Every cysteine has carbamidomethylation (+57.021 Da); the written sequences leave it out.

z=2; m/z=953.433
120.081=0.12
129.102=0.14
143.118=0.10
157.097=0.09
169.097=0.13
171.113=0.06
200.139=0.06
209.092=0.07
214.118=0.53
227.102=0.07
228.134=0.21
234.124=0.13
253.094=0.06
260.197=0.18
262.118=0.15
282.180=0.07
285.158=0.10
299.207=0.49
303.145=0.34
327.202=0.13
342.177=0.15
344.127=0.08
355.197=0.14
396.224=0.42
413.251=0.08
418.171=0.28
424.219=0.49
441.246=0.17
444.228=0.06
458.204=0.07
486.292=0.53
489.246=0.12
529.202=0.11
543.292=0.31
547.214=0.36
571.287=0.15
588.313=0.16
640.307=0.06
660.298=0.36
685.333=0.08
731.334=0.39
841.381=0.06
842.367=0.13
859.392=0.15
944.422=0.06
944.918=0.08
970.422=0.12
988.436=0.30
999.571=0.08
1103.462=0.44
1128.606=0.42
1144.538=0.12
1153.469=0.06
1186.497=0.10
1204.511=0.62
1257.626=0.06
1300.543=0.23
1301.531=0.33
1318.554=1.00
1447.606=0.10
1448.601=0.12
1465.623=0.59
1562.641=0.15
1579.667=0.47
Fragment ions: [(120.081, "Imm-F"), (129.102, "a2"), (143.118, "internal GL-CO"), (157.097, "b2"), (171.113, "internal GL"), (200.139, "internal LN-CO"), (214.118, "b3"), (228.134, "internal LN"), (234.124, "internal NF-CO"), (253.094, "internal DH"), (262.118, "internal NF"), (299.207, "a4"), (303.145, "y2"), (327.202, "b4"), (342.177, "internal GGLN"), (413.251, "a5"), (418.171, "y3"), (424.219, "b5-NH3"), (441.246, "b5"), (489.246, "internal LNFN"), (529.202, "y4-H2O"), (547.214, "y4"), (571.287, "b6-NH3"), (588.313, "b6"), (660.298, "y5"), (685.333, "b7-NH3"), (731.334, "y6"), (841.381, "y7-H2O"), (842.367, "y7-NH3"), (859.392, "y7"), (944.422, "parent-H2O(2+)"), (944.918, "parent-NH3(2+)"), (970.422, "y8-H2O"), (988.436, "y8"), (1103.462, "y9"), (1186.497, "y10-H2O"), (1204.511, "y10"), (1300.543, "y11-H2O"), (1301.531, "y11-NH3"), (1318.554, "y11"), (1447.606, "y12-H2O"), (1448.601, "y12-NH3"), (1465.623, "y12"), (1562.641, "y13-NH3"), (1579.667, "y13")]
Plausible peptides:
1) VGGLNFNTDEQALEDHF: very high
PTMs: none | Formula: C83H120N22O30 | Share of listed intensity explained: 78% | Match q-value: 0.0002 | Precursor neutral mass: 1904.851 Da | Residues whose order the peaks leave open: V1-G2, H16-F17

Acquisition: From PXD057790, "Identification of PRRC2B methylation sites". The sample material stems from Homo sapiens. Sample conditions: strain: HEK 293T; extract: chymotrypsin digest. Cleaved with chymotrypsin. Spectra were acquired by HCD fragmentation; the instrument was Q Exactive.